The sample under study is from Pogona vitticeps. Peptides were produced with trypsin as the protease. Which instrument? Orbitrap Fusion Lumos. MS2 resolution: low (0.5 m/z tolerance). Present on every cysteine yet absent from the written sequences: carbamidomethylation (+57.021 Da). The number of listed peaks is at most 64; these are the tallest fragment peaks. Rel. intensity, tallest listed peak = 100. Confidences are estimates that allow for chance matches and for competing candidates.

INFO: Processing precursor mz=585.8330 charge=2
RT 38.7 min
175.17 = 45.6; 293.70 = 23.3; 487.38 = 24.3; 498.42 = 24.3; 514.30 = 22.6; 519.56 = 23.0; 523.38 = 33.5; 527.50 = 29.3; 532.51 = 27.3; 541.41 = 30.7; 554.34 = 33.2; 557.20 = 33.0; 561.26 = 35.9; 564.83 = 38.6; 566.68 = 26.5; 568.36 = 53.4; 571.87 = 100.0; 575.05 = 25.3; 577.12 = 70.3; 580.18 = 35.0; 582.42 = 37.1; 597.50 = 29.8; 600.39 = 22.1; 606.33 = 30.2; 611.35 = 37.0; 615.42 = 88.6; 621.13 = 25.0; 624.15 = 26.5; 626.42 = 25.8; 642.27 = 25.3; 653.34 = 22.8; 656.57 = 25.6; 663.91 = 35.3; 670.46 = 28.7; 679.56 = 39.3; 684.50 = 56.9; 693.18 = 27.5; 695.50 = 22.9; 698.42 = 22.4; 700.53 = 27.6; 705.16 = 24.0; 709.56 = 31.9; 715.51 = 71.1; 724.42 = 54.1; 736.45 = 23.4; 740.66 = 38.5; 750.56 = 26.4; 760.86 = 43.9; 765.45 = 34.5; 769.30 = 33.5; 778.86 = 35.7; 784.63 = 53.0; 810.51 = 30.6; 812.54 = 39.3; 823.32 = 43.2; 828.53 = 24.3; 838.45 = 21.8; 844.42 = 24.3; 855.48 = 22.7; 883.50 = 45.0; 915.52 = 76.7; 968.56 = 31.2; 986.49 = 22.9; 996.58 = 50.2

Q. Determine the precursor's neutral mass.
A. 1169.651 Da, from (m/z − 1.00728) × 2.

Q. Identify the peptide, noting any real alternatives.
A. VRAEVEQALR, probability 99%

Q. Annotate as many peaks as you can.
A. 915.52: y8, 715.51: y6, 577.12: prec-H2O++, 684.50: b6, 996.58: b9, 175.17: y1, 883.50: b8, 812.54: b7, 487.38: y4, 844.42: y7, 855.48: a8, 698.42: y6-NH3

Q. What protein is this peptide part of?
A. Alpha-internexin (INA, A0A6J0TDK1), residues 172 to 181.

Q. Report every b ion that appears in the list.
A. b6, b7, b8 and b9.

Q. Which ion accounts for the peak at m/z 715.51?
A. It is y6 at m/z 715.51: the last 6 residues (VEQALR), charge 1+.

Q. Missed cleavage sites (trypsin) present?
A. missed=1; after R2.